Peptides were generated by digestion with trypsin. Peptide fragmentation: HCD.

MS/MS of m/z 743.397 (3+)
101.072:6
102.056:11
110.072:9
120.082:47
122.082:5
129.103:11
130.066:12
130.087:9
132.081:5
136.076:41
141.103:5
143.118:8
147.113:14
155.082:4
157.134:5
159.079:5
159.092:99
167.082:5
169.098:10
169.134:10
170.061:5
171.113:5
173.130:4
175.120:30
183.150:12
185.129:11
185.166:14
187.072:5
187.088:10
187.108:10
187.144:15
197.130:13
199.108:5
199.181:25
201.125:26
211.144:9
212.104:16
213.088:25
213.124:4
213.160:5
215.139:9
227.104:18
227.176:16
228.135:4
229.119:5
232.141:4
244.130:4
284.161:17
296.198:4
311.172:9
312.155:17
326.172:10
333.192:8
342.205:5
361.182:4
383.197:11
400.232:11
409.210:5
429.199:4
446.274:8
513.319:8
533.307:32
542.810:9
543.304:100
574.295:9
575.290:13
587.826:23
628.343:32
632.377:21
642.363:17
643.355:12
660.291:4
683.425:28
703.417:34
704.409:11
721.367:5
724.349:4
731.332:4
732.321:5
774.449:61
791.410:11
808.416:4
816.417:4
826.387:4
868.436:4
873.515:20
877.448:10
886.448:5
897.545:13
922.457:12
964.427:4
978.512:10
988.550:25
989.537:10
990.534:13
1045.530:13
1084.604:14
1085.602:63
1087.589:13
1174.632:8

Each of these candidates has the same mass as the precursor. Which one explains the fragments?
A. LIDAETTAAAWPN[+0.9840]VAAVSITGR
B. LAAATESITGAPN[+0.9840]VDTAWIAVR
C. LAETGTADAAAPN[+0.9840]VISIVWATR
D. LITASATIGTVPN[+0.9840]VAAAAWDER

A, sequence LIDAETTAAAWPN[+0.9840]VAAVSITGR. Matched b and y fragment ions: 15 for A, 2 for B, 2 for C and 2 for D.

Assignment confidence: 0.99
Assigned peaks:
543.304	y11^2
159.092	W immonium
1085.602	y11
774.449	y8
703.417	y7
533.307	y5
175.120	y1
988.550	y10
199.181	a2
632.377	y6
873.515	y9
312.155	int. PN[+0.9840]V
227.176	b2
383.197	int. PN[+0.9840]VA
102.056	E immonium
446.274	y4
333.192	y3
886.448	b9
342.205	b3
429.199	int. IDAE
232.141	y2
868.436	b9-H2O
244.130	int. TAA